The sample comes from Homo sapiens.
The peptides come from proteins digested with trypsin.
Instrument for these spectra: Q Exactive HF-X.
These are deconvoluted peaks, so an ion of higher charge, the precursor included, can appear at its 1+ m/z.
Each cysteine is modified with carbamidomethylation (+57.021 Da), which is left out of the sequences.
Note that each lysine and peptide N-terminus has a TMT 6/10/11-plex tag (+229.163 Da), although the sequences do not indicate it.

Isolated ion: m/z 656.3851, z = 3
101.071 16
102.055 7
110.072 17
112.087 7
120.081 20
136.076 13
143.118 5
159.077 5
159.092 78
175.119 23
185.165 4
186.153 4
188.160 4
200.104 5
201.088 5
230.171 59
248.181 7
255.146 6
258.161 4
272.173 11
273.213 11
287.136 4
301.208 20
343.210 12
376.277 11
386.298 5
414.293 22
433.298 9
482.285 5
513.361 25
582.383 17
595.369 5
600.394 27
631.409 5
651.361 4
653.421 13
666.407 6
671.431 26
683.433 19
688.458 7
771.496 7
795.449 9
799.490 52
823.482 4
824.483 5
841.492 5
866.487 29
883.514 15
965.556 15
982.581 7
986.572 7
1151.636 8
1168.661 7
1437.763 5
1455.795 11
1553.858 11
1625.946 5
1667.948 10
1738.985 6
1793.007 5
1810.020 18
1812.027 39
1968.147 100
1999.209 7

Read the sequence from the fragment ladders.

The uncharged mass of the precursor at m/z 656.3851 (3+) is 1966.133 Da.

y ladder (C-terminus first), start = water + proton (19.018):
y1 175.119: +156.101 = R
y2 272.173: +97.054 = P
y3 343.210: +71.037 = A
y? 683.433: +340.223 = a stretch of undetermined residues
y? 883.514: +200.081 = maybe A + E; order not shown
y? 982.581: +99.067 = V
y? 1168.661: +186.080 = W
y? 1553.858: +385.197 = a stretch of undetermined residues
From the last y ion to the whole peptide (MH+): 413.28 = maybe A + L/I, after taking off the terminal +229.16; order not shown

Series: b; read from: N-terminus; start: a proton (1.007):
b1 301.208: +300.201 = A with the terminal +229.16
b2 414.293: +113.085 = L/I
b3 513.361: +99.068 = V
b4 600.394: +87.033 = S
b5 671.431: +71.037 = A
b6 799.490: +128.059 = Q

These steps get as far as ALVSAQWV(200.081 Da)(340.223 Da)APR, leaving the gaps open. L is written for L/I.

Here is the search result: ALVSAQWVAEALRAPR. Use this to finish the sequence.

AE weighs 200.080, for the gap of 200.081.
ALR weighs 340.222, for the gap of 340.223.
Calculated mass 1966.132 Da; observed 1966.133 Da.

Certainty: secure
Fragment matches:
ion	m/z
imm. W	159.092
whole tag	230.171
b6	799.490
y8-NH3	866.487
b4	600.394
b5	671.431
b3	513.361
y1	175.119
b2	414.293
b1	301.208
y6	683.433
b4-H2O	582.383
imm. Q	101.071
y8	883.514
y9-NH3	965.556
b5-H2O	653.421
y3	343.210
y2	272.173
a1	273.213
y14	1553.858
y7-NH3	795.449
y10-NH3	1151.636
y10	1168.661
imm. E	102.055
imm. R-NH3	112.087
a6	771.496
y9	982.581
y6-NH3	666.407
y2-NH3	255.146
y13-NH3	1437.763
y4-NH3	482.285
y5-NH3	595.369
a2	386.298
int(AE)	201.088
int(SA)	159.077
int(AQ)	200.104
int(SAQ)	287.136